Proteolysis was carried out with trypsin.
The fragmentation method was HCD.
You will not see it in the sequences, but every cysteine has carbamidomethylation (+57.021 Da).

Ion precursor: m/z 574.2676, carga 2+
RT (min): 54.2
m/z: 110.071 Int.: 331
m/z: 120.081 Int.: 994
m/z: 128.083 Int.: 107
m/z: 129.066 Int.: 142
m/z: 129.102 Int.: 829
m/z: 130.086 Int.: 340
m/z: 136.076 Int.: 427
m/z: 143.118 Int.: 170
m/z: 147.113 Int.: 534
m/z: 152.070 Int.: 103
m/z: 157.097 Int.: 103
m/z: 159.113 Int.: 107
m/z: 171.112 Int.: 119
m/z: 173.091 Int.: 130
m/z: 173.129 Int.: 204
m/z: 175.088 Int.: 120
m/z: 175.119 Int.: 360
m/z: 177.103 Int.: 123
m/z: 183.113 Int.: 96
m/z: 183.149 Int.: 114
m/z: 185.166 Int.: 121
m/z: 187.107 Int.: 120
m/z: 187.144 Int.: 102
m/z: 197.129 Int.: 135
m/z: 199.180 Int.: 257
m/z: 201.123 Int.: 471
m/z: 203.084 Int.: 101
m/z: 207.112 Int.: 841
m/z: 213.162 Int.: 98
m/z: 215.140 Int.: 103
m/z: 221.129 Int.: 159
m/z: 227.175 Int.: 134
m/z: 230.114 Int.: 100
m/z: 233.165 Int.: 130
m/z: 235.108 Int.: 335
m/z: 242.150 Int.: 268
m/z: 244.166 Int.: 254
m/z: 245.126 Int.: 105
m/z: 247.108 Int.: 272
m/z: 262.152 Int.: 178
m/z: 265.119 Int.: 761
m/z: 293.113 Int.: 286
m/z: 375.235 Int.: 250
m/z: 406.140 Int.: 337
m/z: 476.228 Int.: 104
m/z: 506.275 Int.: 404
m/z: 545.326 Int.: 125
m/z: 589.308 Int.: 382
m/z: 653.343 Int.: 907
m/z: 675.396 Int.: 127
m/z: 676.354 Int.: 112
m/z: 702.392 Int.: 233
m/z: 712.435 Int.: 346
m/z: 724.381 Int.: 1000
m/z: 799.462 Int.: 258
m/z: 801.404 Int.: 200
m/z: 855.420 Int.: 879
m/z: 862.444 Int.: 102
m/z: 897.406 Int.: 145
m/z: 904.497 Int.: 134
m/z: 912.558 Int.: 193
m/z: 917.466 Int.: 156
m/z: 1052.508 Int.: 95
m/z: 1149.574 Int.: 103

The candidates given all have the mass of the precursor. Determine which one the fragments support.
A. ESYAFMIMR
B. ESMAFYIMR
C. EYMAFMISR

It's C: EYMAFMISR. b and y ions with a match: 1 for A, 1 for B and 8 for C.

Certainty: 0.99
Peaks accounted for: [(120.08, "immonium F"), (136.08, "immonium Y"), (175.12, "y1"), (245.13, "y2-17"), (262.15, "y2"), (265.12, "a2"), (293.11, "b2"), (375.24, "y3"), (406.14, "b3-18"), (506.28, "y4"), (653.34, "y5"), (724.38, "y6"), (855.42, "y7")]